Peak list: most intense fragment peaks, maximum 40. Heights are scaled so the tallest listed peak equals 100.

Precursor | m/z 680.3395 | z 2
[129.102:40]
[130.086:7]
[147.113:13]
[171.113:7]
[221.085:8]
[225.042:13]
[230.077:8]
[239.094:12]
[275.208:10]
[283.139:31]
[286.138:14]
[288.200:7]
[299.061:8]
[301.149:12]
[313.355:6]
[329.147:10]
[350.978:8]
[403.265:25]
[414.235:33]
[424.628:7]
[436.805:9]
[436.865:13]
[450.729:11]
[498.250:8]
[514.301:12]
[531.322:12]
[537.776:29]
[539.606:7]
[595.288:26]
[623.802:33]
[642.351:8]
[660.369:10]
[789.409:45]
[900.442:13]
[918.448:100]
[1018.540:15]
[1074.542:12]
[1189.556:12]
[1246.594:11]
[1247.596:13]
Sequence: IGDGVEEEQGAKK - 0.99
Modifications: none
Formula: C56H94N16O23
Calculated monoisotopic mass: 1358.6678 Da
Error: -2.4 ppm
Bond coverage: 10 of 12
Observed mass: 1358.664 Da
Order not shown by the fragments: G4-V5, G10-A11
Identified fragments:
[129.102:40] <y1-H2O>
[130.086:7] <y1-NH3>
[147.113:13] <y1>
[171.113:7] <b2>
[221.085:8] <n/a>
[225.042:13] <n/a>
[230.077:8] <int GDG>
[239.094:12] <n/a>
[275.208:10] <y2>
[283.139:31] <n/a>
[286.138:14] <b3>
[288.200:7] <n/a>
[299.061:8] <n/a>
[301.149:12] <n/a>
[313.355:6] <n/a>
[329.147:10] <int GDGV>
[350.978:8] <n/a>
[403.265:25] <y4>
[414.235:33] <n/a>
[424.628:7] <n/a>
[436.805:9] <n/a>
[436.865:13] <n/a>
[450.729:11] <y8-H2O++>
[498.250:8] <n/a>
[514.301:12] <y5-NH3>
[531.322:12] <y5>
[537.776:29] <y10++>
[539.606:7] <n/a>
[595.288:26] <y11++>
[623.802:33] <y12++>
[642.351:8] <y6-H2O>
[660.369:10] <y6>
[789.409:45] <y7>
[900.442:13] <y8-H2O>
[918.448:100] <y8>
[1018.540:15] <n/a>
[1074.542:12] <y10>
[1189.556:12] <y11>
[1246.594:11] <y12>
[1247.596:13] <y12 M+1>

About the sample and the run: Sample organism: Homo sapiens. Fragmentation technique: HCD.